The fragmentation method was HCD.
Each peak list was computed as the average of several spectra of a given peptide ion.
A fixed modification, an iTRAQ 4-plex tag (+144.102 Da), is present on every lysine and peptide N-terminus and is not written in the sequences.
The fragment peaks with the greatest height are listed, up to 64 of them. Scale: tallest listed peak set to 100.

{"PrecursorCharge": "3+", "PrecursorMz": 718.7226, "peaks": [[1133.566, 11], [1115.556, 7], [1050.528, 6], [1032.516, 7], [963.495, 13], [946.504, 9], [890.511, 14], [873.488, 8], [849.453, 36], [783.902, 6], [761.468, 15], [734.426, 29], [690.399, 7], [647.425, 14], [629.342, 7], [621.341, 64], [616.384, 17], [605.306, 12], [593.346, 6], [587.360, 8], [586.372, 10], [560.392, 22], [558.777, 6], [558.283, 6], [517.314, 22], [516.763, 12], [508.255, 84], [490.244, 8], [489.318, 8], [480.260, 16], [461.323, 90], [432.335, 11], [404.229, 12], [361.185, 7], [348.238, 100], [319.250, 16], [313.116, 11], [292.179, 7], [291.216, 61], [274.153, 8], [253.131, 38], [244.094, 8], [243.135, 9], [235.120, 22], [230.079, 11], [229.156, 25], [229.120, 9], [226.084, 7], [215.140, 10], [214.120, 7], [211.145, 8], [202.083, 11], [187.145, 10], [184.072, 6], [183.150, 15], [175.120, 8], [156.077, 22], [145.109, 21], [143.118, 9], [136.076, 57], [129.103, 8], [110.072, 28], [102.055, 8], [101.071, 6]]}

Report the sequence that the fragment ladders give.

The precursor is at m/z 718.7226, its charge is 3+, and its neutral mass is 2153.146 Da.

Start at 19.018 (water plus a proton) and follow the y series from the C-terminus:
y1 291.216: +272.198 = K(+144.10)
y2 348.238: +57.022 = G
y3 461.323: +113.085 = L/I
y4 560.392: +99.069 = V
y5 647.425: +87.033 = S
y6 761.468: +114.043 = N
y7 890.511: +129.043 = E
From: last y ion; to: whole peptide (MH+); difference: 1263.64 = an unassigned stretch

In the b series, reading runs from the N-terminus and begins at a proton (1.007):
b1 292.179: +291.172 = F with the terminal +144.10
b3 508.255: +216.076 = a gap consistent with C + L/I, or D + T, or E + S
b4 621.341: +113.086 = L/I
b5 734.426: +113.085 = L/I
b6 849.453: +115.027 = D
b7 963.495: +114.042 = N
b8 1050.528: +87.033 = S

From b 1050.528, y 890.511 and the neutral mass: 214.12 = a gap consistent with L/I + T

Sequence with mass gaps: F<gap 216.076>LLDNS<gap 214.12>ENSVLGK. Any L could be I.

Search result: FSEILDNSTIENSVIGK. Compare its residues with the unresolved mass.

SE accounts for the 216.076 gap (calc. 216.075).
TI accounts for the 214.12 gap (calc. 214.132).
Whole peptide: calculated 2153.146 Da, measured 2153.146.

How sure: secure
Ion assignments: {"Imm-E": 102.055, "tag ion": 145.109, "int(NS-H2O)": 184.072, "int(TI-CO)": 187.145, "int(NS)": 202.083, "int(TI)": 215.140, "int(EN-H2O)": 226.084, "int(LD)": 229.120, "int(DN)": 230.079, "int(EI)": 243.135, "int(EN)": 244.094, "y1": 291.216, "b1": 292.179, "y2": 348.238, "y3": 461.323, "a3": 480.260, "b3-H2O": 490.244, "b3": 508.255, "y4": 560.392, "a4": 593.346, "b4": 621.341, "y5": 647.425, "b5": 734.426, "y6": 761.468, "b6": 849.453, "y7-NH3": 873.488, "y7": 890.511, "b7": 963.495, "b8-H2O": 1032.516, "b8": 1050.528, "b9-H2O": 1133.566}